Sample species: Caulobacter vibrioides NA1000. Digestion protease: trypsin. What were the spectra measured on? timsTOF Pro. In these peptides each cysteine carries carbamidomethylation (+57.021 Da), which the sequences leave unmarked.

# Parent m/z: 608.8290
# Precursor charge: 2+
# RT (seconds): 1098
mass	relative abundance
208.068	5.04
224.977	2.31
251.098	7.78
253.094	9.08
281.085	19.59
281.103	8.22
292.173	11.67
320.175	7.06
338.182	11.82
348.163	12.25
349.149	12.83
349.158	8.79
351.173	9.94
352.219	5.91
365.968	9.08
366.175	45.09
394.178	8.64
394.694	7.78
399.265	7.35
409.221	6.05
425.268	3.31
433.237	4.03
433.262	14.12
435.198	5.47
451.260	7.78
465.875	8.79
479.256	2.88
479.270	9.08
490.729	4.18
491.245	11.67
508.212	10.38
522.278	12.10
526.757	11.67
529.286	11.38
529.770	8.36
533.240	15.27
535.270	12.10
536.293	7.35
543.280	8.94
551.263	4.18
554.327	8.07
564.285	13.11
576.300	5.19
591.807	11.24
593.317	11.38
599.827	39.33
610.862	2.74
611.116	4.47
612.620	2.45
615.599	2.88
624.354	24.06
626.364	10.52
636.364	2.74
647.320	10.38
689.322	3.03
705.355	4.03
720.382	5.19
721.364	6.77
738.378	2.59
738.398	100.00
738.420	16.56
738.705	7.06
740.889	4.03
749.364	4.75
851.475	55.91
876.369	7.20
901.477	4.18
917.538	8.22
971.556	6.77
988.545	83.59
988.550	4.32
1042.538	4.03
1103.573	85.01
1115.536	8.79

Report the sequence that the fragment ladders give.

Neutral mass 1215.643 Da (precursor m/z 608.8290, 2+).

With water plus a proton (19.018) as the starting point, the y ladder from the C-terminus reads:
y(n) 425.268: +406.250 = a gap (residues unknown)
y(n) 624.354: +199.086 = a gap that fits A + Q (order open)
y(n) 738.398: +114.044 = N
y(n) 851.475: +113.077 = L/I
y(n) 988.545: +137.070 = H
y(n) 1103.573: +115.028 = possibly D
Difference between MH+ and the last y ion: 113.08 = L/I

The b-ion series, read from the N-terminus, with a start of 1.007 (one proton):
b(n) 366.175: +365.168 = a gap (residues unknown)
b(n) 479.256: +113.081 = L/I
b(n) 1042.538: +563.282 = a gap (residues unknown)
Subtract the last b ion from the whole peptide (MH+, less water): 156.10 = R

b 1042.538 plus y 425.268 differs from the neutral mass plus two protons by 250.15 = a gap that fits H + L/I (order open)

Result: L<115.028>HLN<199.086><250.15>R, incomplete where a mass is shown. Any L could be I.

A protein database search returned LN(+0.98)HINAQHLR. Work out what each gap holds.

The gap of 115.028 is N(+0.98), calculated 115.027.
The gap of 199.086 is AQ, calculated 199.096.
The gap of 250.15 is HL, calculated 250.143.
The whole peptide comes to 1215.647 Da, against 1215.643 measured.

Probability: 0.98
Fragment annotation: {"a(3)": 338.182, "b(3)-H2O": 348.163, "b(3)-NH3": 349.149, "b(3)": 366.175, "y(3)": 425.268, "b(4)": 479.256, "y(4)-NH3": 536.293, "parent-H2O++": 599.827, "y(5)": 624.354, "b(6)-NH3": 647.320, "y(6)-NH3": 721.364, "y(6)": 738.398, "y(7)": 851.475, "y(8)": 988.545, "b(9)": 1042.538, "y(9)": 1103.573}